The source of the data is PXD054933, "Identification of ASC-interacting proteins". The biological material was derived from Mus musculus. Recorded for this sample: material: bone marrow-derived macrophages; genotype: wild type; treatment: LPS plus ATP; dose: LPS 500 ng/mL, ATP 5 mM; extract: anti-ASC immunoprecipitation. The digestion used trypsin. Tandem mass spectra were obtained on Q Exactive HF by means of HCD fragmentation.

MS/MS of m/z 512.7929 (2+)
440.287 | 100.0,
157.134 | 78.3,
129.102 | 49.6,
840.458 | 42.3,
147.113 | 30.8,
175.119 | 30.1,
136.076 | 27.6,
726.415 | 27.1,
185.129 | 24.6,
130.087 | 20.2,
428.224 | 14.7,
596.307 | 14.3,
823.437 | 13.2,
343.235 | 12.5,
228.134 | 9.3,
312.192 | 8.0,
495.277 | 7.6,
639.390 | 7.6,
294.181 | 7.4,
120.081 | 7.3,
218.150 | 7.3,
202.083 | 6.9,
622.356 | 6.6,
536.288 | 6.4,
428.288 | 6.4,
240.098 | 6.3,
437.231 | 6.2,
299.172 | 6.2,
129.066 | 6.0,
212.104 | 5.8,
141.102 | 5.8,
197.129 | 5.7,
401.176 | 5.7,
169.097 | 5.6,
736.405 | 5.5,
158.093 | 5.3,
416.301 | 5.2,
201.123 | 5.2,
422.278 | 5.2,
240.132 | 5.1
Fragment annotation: 440.287 (y4) | 157.134 (a2) | 129.102 (y1-H2O) | 840.458 (y8) | 147.113 (y1) | 726.415 (y7) | 185.129 (b2) | 130.087 (y1-NH3) | 823.437 (y8-NH3) | 343.235 (y3) | 228.134 (internal LN) | 294.181 (internal PPV) | 202.083 (internal NS) | 622.356 (y6-NH3) | 299.172 (b3) | 141.102 (internal AP-CO) | 197.129 (internal PV) | 401.176 (internal NSQA) | 169.097 (internal AP) | 422.278 (y4-H2O)
Candidate: ALNSQAPPVK
P(correct): 0.99
Mods: none | Formula: C45H77N13O14 | Monoisotopic mass: 1023.5713 Da | Backbone bonds with an ion: 5 of 9 | From protein: Ras GTPase-activating protein 4 (Rasa4, Q6PFQ7) | Protein's organism: Mus musculus